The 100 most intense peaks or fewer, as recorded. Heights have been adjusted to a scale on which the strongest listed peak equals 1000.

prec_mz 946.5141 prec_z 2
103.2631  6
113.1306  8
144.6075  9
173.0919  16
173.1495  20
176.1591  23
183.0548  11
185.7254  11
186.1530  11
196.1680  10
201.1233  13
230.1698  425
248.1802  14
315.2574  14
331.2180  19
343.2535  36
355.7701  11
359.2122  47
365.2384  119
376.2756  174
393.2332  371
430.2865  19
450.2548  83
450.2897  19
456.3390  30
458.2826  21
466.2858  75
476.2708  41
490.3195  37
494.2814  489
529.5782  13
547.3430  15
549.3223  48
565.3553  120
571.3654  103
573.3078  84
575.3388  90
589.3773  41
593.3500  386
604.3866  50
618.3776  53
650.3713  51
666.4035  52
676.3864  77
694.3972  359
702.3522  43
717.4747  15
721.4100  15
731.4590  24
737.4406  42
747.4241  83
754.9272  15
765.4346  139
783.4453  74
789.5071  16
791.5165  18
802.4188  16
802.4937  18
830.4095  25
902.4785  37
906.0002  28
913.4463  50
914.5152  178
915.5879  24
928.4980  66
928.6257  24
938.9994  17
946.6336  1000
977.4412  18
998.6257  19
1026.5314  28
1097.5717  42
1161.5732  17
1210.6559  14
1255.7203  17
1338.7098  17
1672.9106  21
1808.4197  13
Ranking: {"(tmt)-EVDEQM(ox)LAIQNK(tmt)": 0.90}
Elemental formula: C75[13C]8H140N18[15N]2O27S
Monoisotopic mass: 1891.0127 Da
Precursor mass error: +0.5 ppm
Precursor neutral mass: 1891.014 Da
Order not shown by the fragments: none
Peak labels: 230.1698 whole tag, 331.2180 a1, 359.2122 b1, 376.2756 y1, 430.2865 a2, 458.2826 b2, 490.3195 y2, 573.3078 b3, 618.3776 y3, 702.3522 b4, 731.4590 y4, 802.4188 a5, 802.4937 y5, 830.4095 b5, 913.4463 b6-CH4SO, 914.5152 prec-CH4SO++, 915.5879 y6, 977.4412 b6, 998.6257 y7-CH4SO, 1026.5314 b7-CH4SO, 1097.5717 b8-CH4SO, 1161.5732 b8, 1210.6559 b9-CH4SO, 1255.7203 y9-CH4SO, 1338.7098 b10-CH4SO

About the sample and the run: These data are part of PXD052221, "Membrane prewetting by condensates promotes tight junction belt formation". The sample was sourced from Canis lupus familiaris. Conditions of this sample: strain: MDCK-II. Proteins were digested with trypsin. Data acquired on Orbitrap Fusion Lumos.